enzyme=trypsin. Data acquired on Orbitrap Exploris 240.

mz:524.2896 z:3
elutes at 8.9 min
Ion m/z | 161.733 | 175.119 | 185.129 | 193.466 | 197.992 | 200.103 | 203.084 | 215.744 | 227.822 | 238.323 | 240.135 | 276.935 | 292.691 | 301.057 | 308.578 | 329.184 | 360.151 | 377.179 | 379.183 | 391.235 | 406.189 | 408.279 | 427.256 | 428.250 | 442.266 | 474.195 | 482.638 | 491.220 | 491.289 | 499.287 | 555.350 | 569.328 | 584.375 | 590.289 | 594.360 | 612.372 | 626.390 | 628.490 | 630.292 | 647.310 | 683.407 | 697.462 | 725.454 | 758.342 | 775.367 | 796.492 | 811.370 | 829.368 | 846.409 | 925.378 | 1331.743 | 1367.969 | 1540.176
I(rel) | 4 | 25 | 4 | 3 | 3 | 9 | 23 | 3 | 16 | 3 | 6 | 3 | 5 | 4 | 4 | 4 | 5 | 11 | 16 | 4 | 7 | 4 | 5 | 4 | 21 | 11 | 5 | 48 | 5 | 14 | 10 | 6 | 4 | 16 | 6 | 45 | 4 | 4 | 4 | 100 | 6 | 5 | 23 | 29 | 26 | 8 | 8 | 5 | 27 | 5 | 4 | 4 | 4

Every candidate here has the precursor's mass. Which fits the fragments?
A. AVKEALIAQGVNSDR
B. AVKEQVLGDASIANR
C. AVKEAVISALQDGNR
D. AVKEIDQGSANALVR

Chosen: A (AVKEALIAQGVNSDR). The b and y ion matches total 13 for A, 2 for B, 3 for C and 2 for D.

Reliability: high, 99%
Marked peaks: 647.310 (y(6)), 491.220 (y(4)), 612.372 (b(6)), 758.342 (y(7)-NH3), 846.409 (y(8)), 775.367 (y(7)), 175.119 (y(1)), 725.454 (b(7)), 442.266 (int. KEAL), 379.183 (y(7)-H2O++), 590.289 (y(5)), 499.287 (b(5)), 474.195 (y(4)-NH3), 377.179 (y(3)), 200.103 (int. AQ), 796.492 (b(8)), 594.360 (b(6)-H2O), 697.462 (a(7)), 491.289 (b(10)++), 427.256 (int. EALI), 360.151 (y(3)-NH3), 428.250 (b(4)), 584.375 (a(6)), 329.184 (int. KEA), 185.129 (int. AL)